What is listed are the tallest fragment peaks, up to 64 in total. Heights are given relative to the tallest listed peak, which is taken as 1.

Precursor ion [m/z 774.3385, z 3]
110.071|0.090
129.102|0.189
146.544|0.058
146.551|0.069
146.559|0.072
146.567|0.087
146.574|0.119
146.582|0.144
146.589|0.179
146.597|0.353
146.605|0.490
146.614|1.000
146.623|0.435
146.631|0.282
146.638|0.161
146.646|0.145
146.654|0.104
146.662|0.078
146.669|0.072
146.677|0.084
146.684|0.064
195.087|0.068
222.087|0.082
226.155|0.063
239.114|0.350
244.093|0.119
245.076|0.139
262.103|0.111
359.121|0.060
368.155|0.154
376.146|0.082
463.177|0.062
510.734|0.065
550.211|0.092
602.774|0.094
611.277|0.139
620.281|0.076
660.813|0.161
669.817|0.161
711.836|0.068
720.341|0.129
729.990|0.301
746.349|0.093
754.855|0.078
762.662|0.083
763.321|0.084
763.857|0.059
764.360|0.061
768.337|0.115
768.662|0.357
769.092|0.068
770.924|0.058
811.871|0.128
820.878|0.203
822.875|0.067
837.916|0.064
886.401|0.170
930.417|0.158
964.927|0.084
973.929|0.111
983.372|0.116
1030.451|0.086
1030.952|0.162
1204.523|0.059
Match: THETGTTHTATTVTSNMSSNQD
Confidence in the match: 99%
Modifications: none | Bonds covered: 11 of 21 | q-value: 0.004
Fragment assignments: 110.07 [H immonium]; 239.11 [b2]; 244.09 [y2-18]; 245.08 [y2-17]; 262.10 [y2]; 359.12 [y3-17]; 368.16 [b3]; 376.15 [y3]; 463.18 [y4]; 550.21 [y5]; 611.28 [b12-18^2+]; 620.28 [b12^2+]; 660.81 [b13-18^2+]; 669.82 [b13^2+]; 720.34 [b14^2+]; 754.86 [b15-18^2+]; 763.86 [b15^2+]; 764.36 [b15^2+ 13C]; 768.34 [p-18^3+]; 768.66 [p-17^3+]; 811.87 [b16-18^2+]; 820.88 [b16^2+]; 886.40 [b17^2+]; 983.37 [y9]; 1030.45 [b20^2+]; 1030.95 [b20^2+ 13C]

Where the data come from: Organism(s): Homo sapiens. Experimental condition: run type: fraction series; strain: SK-N-MC expressing HLA-A*02:01; material: cells; health: Ewing sarcoma; treatment: interferon gamma; dose: 100 IU/mL; time: 24 h; extract: HLA class I peptides (bb7.2 immunoprecipitation); fraction: 9. Digestion: none; peptides measured without protease treatment. Acquisition details: instrument Orbitrap Fusion, fragmentation HCD.